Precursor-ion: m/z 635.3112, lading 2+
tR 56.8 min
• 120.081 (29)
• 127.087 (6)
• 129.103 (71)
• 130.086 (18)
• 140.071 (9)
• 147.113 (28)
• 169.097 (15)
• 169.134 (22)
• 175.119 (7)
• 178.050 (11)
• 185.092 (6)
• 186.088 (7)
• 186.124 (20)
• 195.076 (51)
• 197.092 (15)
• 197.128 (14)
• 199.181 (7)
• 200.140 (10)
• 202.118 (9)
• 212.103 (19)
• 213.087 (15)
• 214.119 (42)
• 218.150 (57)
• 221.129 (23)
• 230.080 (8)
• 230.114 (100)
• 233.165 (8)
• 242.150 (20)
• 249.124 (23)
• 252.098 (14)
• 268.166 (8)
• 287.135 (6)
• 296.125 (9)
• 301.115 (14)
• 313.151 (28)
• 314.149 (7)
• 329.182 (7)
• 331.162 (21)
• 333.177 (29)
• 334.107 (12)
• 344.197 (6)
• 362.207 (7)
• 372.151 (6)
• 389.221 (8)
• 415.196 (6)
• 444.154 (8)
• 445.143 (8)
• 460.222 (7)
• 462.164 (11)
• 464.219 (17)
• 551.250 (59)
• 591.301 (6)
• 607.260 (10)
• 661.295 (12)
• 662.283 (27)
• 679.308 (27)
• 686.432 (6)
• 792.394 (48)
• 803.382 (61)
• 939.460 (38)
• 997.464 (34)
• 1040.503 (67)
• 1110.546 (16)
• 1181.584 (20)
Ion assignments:
120.081: imm F
129.103: y1-H2O
130.086: y1-NH3
147.113: y1
200.140: y2-H2O
202.118: a2
212.103: b2-H2O
213.087: b2-NH3
218.150: y2
221.129: int TF-CO
230.114: b2
242.150: int LQ
249.124: int TF
313.151: b3-H2O
329.182: int LQS
331.162: b3
333.177: y3
334.107: int SMD
344.197: int TFL-H2O
362.207: int TFL
389.221: int FLQ
460.222: b4-H2O
462.164: int QSMD
464.219: y4
551.250: y5
661.295: y6-H2O
662.283: y6-NH3
679.308: y6
792.394: y7
939.460: y8
1040.503: y9
Peptide: TQTFLQSMDAK
Estimated confidence: 99%
Lower-ranked matches: none
Elemental formula: C54H88N14O19S
Monoisotopic mass: 1268.6071 Da
Mass error: +0.6 ppm
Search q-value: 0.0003
Neutral mass: 1268.608 Da

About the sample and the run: The sample: organism: Clostridium kluyveri-dominated enrichment culture; material: cell pellet; medium: mineral medium. Peptides were produced with trypsin as the protease. The measurements used Q Exactive as the mass spectrometer and HCD for fragmentation.